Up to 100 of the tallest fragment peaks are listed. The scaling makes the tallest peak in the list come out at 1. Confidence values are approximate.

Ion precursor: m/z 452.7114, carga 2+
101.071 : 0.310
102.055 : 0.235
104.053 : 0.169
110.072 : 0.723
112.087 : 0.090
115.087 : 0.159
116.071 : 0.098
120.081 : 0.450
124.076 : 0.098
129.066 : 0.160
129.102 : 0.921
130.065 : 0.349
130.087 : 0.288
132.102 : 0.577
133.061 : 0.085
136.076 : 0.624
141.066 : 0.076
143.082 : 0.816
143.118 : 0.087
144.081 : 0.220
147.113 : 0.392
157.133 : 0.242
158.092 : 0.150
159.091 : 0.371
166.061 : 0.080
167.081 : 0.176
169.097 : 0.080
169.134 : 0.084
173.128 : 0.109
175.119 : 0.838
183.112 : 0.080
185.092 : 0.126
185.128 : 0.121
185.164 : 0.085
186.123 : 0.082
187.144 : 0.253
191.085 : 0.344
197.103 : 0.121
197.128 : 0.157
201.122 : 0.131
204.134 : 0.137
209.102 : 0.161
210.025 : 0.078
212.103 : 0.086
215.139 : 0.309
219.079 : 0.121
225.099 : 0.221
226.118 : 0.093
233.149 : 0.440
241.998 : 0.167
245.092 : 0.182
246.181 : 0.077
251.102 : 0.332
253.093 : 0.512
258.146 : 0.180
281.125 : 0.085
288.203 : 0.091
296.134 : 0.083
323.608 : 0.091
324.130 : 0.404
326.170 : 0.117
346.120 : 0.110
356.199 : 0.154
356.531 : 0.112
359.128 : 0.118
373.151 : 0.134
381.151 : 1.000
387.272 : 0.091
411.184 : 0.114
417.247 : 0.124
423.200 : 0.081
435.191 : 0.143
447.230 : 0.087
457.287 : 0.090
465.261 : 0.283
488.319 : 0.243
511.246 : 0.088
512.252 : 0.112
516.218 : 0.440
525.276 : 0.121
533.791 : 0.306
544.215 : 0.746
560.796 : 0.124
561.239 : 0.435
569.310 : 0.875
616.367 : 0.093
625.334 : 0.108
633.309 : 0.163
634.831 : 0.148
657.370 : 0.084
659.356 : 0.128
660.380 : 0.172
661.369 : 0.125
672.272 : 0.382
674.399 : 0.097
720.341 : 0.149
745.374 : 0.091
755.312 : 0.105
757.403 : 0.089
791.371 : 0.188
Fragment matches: immonium Q 101.071 | immonium H 110.072 | y1 132.102 | immonium Y 136.076 | y2-H2O 215.139 | a2 225.099 | y2 233.149 | b2 253.093 | a3 296.134 | b3 324.130 | b4 381.151 | a5 516.218 | b5 544.215 | b6 672.272 | b7-H2O 755.312
Peptide call: [Formyl]-SHAGYQTI [about even]; or S[Formyl]HAGYQTI [less likely]
Source protein: Lysosome-associated membrane glycoprotein 1 (Lamp1, P11438)
Measured neutral mass: 903.408 Da

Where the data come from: Sample from Mus musculus. Sample conditions: genotype: wild type; material: heart; extract: integral membrane fraction (carbonate-extracted); time: adult. For digestion, trypsin was used.